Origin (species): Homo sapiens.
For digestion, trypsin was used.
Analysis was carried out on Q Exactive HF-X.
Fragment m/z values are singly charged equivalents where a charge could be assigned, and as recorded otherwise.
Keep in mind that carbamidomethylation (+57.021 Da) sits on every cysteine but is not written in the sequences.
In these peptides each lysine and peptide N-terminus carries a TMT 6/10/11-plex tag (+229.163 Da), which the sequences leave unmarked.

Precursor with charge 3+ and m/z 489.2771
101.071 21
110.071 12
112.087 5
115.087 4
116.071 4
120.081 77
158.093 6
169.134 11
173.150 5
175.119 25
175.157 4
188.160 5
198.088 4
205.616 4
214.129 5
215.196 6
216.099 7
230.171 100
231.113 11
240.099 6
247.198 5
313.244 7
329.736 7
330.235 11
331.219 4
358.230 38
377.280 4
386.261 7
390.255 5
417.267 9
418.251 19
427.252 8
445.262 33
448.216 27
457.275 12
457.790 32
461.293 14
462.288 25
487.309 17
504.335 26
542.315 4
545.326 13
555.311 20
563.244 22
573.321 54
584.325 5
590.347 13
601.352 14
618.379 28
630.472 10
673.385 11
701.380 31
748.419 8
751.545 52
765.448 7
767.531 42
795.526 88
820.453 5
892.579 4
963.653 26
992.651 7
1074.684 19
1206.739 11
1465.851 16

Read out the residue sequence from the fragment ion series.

Since the precursor at m/z 489.2771 has charge 3+, its neutral mass is 1464.809 Da.

y ions in order from the C-terminus, measured from water plus a proton (19.018):
y2 504.335: +485.317 = a gap consistent with K(+229.16) + Q
y3 618.379: +114.044 = N
y4 765.448: +147.069 = F
Mass difference, last y ion to MH+: 700.37 = a gap, left open

Beginning at a proton (1.007), read the b ions from the N-terminus:
b1 358.230: +357.223 = Q with the terminal +229.16
b2 445.262: +87.032 = S
b3 573.321: +128.059 = Q
b4 701.380: +128.059 = Q

Result: QSQQFN<485.317>, incomplete where a mass is shown.

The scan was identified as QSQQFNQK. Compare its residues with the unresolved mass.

- QK[TMT6plex]: calculated 485.316, observed 485.317
The whole peptide comes to 1464.809 Da, against 1464.809 measured.

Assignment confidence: almost certain
Ions assigned:
- 504.335: y2 +QK
- 618.379: y3 +N
- 765.448: y4 +F
- 358.230: b1 +Q
- 445.262: b2 +S
- 573.321: b3 +Q
- 701.380: b4 +Q
- 487.309: y2-NH3
- 601.352: y3-NH3
- 748.419: y4-NH3
- 427.252: b2-H2O
- 555.311: b3-H2O
- 330.235: a1
- 417.267: a2
- 545.326: a3
- 673.385: a4
- 101.071: immonium Q
- 120.081: immonium F
- 230.171: intact tag